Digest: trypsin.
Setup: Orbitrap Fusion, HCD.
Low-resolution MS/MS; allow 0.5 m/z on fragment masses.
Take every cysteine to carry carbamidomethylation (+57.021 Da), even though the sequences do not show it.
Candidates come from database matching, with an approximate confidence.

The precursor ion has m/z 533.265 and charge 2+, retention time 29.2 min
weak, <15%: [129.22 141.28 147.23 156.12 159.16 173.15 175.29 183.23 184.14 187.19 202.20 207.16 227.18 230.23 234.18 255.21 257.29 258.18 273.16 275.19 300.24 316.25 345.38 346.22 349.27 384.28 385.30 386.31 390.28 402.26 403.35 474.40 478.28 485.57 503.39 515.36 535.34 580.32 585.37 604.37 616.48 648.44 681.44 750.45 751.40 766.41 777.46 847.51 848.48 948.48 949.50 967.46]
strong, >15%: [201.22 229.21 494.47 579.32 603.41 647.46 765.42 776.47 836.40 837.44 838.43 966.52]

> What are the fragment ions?
175.29: y1
345.38: y3
474.40: y4
603.41: y5
750.45: y6
837.44: y7
966.52: y8
229.21: b2
316.25: b3
585.37: y5-H2O
948.48: y8-H2O
201.22: a2
604.37: y5 iso1
751.40: y6 iso1
838.43: y7 iso1
967.46: y8 iso1

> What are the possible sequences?
VESFEEVAR
Conf.: very high, 99%